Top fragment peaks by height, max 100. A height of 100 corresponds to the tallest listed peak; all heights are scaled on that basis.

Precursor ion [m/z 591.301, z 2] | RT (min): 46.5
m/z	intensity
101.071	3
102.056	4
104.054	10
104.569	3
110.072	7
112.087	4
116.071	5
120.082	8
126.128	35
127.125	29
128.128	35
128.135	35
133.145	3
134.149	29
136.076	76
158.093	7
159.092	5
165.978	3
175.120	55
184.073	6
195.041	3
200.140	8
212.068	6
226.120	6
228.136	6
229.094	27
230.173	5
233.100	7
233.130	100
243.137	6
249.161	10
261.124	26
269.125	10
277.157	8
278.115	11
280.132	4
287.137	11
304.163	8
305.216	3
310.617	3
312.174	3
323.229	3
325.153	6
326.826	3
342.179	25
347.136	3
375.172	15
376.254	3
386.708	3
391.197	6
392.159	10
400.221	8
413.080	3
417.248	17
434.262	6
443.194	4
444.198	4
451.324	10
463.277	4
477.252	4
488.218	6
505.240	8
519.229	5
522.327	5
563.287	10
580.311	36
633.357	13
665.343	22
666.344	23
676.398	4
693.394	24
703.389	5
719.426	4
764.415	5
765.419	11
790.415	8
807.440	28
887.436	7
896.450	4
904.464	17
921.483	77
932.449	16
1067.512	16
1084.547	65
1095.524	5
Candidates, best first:
  PYNNLYLER [firm, 99%]
Formula: C54H80N14O16 | Monoisotopic mass: 1180.5877 Da | Cleavages seen: 8 of 8 | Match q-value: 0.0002 | Protein's organism: Mus musculus | Observed mass: 1180.587 Da | Stretches of unproven order: none
Fragment assignments:
102.056: immonium E
112.087: immonium R-NH3
136.076: immonium Y
158.093: y1-NH3
175.120: y1
200.140: internal-NL-CO
228.136: internal-NL
229.094: internal-NN
233.130: a2
243.137: internal-LE
249.161: internal-LY-CO
261.124: b2
277.157: internal-LY
278.115: internal-YN
287.137: y2-NH3
304.163: y2
342.179: internal-NNL
375.172: b3
391.197: internal-NLY
392.159: internal-YNN
400.221: y3-NH3
417.248: y3
505.240: internal-YNNL
563.287: y4-NH3
580.311: y4
693.394: y5
790.415: y6-NH3
807.440: y6
904.464: y7-NH3
921.483: y7
1067.512: y8-NH3
1084.547: y8

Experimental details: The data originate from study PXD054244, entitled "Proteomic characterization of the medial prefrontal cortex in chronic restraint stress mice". Organism of origin: Mus musculus. Sample details: material: medial prefrontal cortex. Digestion protease: trypsin. The measurements were made on Orbitrap Fusion Lumos.